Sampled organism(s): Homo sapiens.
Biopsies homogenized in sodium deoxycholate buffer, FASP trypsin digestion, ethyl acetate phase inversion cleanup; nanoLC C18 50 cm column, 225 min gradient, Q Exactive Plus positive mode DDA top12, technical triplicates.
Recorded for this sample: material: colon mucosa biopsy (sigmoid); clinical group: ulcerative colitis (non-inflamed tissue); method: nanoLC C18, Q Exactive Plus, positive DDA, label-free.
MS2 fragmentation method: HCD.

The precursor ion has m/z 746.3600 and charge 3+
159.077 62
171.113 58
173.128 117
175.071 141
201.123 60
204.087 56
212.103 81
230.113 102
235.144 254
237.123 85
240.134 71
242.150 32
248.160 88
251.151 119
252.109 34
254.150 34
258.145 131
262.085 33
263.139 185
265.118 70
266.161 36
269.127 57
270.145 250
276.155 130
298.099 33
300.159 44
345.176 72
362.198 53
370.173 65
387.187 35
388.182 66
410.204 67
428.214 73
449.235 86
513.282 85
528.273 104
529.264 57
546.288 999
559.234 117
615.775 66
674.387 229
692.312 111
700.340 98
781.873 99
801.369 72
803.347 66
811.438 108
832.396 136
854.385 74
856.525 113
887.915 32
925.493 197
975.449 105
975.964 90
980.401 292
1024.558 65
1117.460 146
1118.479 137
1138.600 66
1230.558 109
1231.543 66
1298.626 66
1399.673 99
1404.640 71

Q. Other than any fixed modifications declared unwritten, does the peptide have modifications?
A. Yes, as follows: carbamidomethylation on C10.

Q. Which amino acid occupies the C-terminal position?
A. K (lysine).

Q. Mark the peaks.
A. y2 +TK at 248.160, y4 +SN at 449.235, y5 +P at 546.288, y6 +K at 674.387, y7 +H at 811.438, y9 +VN at 1024.558, y10 +N at 1138.600, y11 +C[Carbamidomethyl] at 1298.626, y12 +T at 1399.673, y12++ at 700.340, y13++ +Y at 781.873, y14++ +T at 832.396, b2 +SS at 175.071, b4 +LG at 345.176, y5-H2O at 528.273, y5-NH3 at 529.264, y15-NH3++ at 887.915, b3-H2O at 270.145, b5-H2O at 428.214, internal GT at 159.077, internal LG at 171.113, internal SL-CO at 173.128, internal SL at 201.123, internal TQ-H2O at 212.103, internal TQ at 230.113, internal TY-CO at 237.123, internal SLG-H2O at 240.134, internal NH at 252.109, internal SLG at 258.145, internal TC[Carbamidomethyl] at 262.085, internal TY at 265.118, internal HK at 266.161, internal GTQT at 388.182

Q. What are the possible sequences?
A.
  SSLGTQTYTC[Carbamidomethyl]NVNHKPSNTK, near certain
Probable co-eluting peptide: YVLHC[Carbamidomethyl]QGTEEEK/2 at m/z 746.84, with b2 at 263.139, y2 at 276.155, b4 at 513.282, y6 at 692.312, b6 at 801.369, y8 at 980.401, y9 at 1117.460